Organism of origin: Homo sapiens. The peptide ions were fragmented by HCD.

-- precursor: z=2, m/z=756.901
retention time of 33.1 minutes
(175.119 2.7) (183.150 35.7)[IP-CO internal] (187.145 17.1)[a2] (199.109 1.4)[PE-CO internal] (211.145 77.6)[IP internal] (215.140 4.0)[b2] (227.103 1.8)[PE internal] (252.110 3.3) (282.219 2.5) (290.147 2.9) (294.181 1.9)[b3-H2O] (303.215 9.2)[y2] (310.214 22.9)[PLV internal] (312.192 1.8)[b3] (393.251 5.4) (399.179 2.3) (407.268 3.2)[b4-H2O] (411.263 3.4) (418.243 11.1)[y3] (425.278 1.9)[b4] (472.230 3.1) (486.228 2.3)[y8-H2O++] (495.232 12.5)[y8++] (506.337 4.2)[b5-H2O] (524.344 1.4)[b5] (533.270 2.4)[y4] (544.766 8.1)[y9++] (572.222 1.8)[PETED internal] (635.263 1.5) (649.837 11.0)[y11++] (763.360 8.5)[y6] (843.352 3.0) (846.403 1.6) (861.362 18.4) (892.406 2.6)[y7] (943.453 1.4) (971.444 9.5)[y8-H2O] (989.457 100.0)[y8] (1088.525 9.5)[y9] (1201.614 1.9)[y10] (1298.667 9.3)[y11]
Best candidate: TIPLVPETEDDRK - 99%
Calculated monoisotopic mass: 1511.7831 Da | Explained intensity: 88% | Backbone bonds with an ion: 9 of 12 | Protein match: Probable splicing factor YJU2B (YJU2B, P13994) | Protein's organism: Homo sapiens | Order taken from the database: T1-I2, T8-E9, R12-K13